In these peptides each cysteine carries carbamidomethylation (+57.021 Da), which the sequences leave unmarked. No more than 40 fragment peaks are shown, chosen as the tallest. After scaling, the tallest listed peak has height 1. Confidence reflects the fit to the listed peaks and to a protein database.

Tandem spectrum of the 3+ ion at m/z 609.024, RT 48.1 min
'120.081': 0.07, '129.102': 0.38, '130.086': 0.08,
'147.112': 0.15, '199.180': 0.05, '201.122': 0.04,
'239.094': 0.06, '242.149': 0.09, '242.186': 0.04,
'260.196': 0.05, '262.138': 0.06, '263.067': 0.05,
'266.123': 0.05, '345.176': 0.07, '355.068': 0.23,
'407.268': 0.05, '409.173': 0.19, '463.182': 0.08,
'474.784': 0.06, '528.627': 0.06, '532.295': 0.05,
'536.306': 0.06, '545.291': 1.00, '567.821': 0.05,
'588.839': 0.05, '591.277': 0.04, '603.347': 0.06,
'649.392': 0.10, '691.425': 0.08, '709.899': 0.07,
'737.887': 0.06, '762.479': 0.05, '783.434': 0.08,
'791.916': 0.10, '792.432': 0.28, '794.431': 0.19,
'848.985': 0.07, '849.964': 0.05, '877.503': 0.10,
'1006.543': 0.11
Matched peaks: F immonium 120.081; y1-H2O 129.102; y1-NH3 130.086; y1 147.112; b2 242.186; y2 260.196; y3 407.268; b8²⁺ 474.784; y13³⁺ 528.627; b9²⁺ 532.295; y4 536.306; y9²⁺ 567.821; b10²⁺ 588.839; parent-NH3³⁺ 603.347; y5 649.392; b6 691.425; b12²⁺ 709.899; y6 762.479; b13²⁺ 783.434; y13²⁺ 792.432; y14²⁺ 848.985; y7 877.503; y8 1006.543
Peptide: KIHQALKEDILEFIK (confident)
Modifications: none; Monoisotopic mass: 1824.0509 Da; Intensity explained: 47%; Bonds covered: 11 of 14; From protein: Cullin-5 (CUL5, Q93034)

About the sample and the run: Sample organism: Homo sapiens. Note that fragmentation was by HCD.